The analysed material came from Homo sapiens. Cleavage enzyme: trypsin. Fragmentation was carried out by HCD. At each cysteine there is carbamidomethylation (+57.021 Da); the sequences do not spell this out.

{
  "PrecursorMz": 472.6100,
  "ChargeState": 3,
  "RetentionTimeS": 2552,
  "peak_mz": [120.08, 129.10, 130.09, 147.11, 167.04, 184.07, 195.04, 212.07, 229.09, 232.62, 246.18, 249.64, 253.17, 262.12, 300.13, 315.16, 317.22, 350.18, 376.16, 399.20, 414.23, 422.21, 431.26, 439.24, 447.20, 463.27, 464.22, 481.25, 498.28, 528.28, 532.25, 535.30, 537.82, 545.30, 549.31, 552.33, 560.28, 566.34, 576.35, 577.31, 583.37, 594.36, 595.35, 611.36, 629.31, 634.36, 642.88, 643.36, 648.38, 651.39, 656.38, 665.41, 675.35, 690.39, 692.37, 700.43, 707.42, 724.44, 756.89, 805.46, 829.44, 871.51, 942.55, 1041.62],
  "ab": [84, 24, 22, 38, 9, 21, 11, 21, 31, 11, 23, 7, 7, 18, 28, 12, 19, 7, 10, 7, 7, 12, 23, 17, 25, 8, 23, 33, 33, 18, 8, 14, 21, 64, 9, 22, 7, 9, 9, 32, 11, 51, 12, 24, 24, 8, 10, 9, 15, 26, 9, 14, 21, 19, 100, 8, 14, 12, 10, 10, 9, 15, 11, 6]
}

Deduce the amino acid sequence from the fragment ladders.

The uncharged mass of the precursor at m/z 472.6100 (3+) is 1414.808 Da.

Stepping through the y ions from the C-terminus, beginning from water plus a proton (19.018):
y1 147.11: +128.09 = K
y2 246.18: +99.07 = V
y3 317.22: +71.04 = A
y4 431.26: +114.04 = N
y5 545.30: +114.04 = N
y6 692.37: +147.07 = F
y7 805.46: +113.09 = L/I
The last y ion falls 610.36 short of MH+, which corresponds to a gap, not read here

b series, read from the N-terminus, beginning at a proton (1.007):
b2 229.09: +228.08 = a gap, perhaps M + P, or N + N
b4 498.28: +269.19 = a gap, perhaps L/I + R
b5 611.36: +113.08 = L/I
b6 724.44: +113.08 = L/I
b7 871.51: +147.07 = F

Partial sequence: (228.08 Da)(269.19 Da)LLFNNAVK. Each L may be isoleucine.

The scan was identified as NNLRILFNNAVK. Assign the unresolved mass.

NN weighs 228.086, for the gap of 228.08.
LR weighs 269.185, for the gap of 269.19.
Total: 1414.804 Da calculated, 1414.808 Da from the precursor.

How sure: high
Annotated peaks: {"120.08": "imm. F", "129.10": "y1-H2O", "130.09": "y1-NH3", "147.11": "y1", "212.07": "b2-NH3", "229.09": "b2", "246.18": "y2", "249.64": "b4²⁺", "262.12": "internal-FN", "300.13": "internal-NNA", "317.22": "y3", "376.16": "internal-FNN", "399.20": "internal-NNAV", "414.23": "y4-NH3", "431.26": "y4", "447.20": "internal-FNNA", "481.25": "b4-NH3", "498.28": "b4", "528.28": "y5-NH3", "537.82": "y9²⁺", "545.30": "y5", "577.31": "b10-NH3²⁺", "583.37": "a5", "594.36": "y10²⁺", "611.36": "b5", "642.88": "y11-NH3²⁺", "651.39": "y11²⁺", "675.35": "y6-NH3", "692.37": "y6", "707.42": "b6-NH3", "724.44": "b6", "805.46": "y7", "871.51": "b7"}